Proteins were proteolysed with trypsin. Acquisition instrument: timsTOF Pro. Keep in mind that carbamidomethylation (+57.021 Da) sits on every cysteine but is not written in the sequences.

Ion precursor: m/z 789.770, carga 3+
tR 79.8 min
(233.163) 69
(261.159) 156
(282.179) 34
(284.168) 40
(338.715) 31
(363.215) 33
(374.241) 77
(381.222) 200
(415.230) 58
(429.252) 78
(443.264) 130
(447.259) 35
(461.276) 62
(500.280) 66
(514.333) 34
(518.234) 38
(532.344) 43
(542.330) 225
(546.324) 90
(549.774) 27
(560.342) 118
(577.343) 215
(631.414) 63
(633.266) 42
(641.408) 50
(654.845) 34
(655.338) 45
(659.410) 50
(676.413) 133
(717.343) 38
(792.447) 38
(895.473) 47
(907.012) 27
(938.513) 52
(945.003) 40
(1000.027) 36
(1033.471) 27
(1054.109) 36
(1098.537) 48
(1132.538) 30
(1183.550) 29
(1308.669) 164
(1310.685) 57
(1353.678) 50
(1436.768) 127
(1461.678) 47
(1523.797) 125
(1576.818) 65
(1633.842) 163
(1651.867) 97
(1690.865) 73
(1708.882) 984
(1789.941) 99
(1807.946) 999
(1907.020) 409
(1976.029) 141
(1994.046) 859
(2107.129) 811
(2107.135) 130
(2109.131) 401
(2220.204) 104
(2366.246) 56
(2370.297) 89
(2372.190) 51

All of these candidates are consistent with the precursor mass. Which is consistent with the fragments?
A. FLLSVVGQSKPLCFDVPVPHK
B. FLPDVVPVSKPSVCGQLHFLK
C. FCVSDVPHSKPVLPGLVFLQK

A, peptide FLLSVVGQSKPLCFDVPVPHK.

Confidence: firm
Identified fragments:
a2	233.163
b2	261.159
y2	284.168
y6²⁺	338.715
y3-H2O	363.215
b3	374.241
y3	381.222
b4-H2O	443.264
b4	461.276
a5	532.344
b5-H2O	542.330
y9²⁺	549.774
b5	560.342
y5	577.343
a6	631.414
internal PLCFD	633.266
b6-H2O	641.408
y11²⁺	654.845
b6	659.410
y6	676.413
y16-H2O²⁺	895.473
y8	938.513
y17-H2O²⁺	945.003
y9	1098.537
y11	1308.669
y12	1436.768
y13	1523.797
y14-H2O	1633.842
y14	1651.867
y15-H2O	1690.865
y15	1708.882
y16-H2O	1789.941
y16	1807.946
y17	1907.020
y18-H2O	1976.029
y18	1994.046
y19	2107.135
y20	2220.204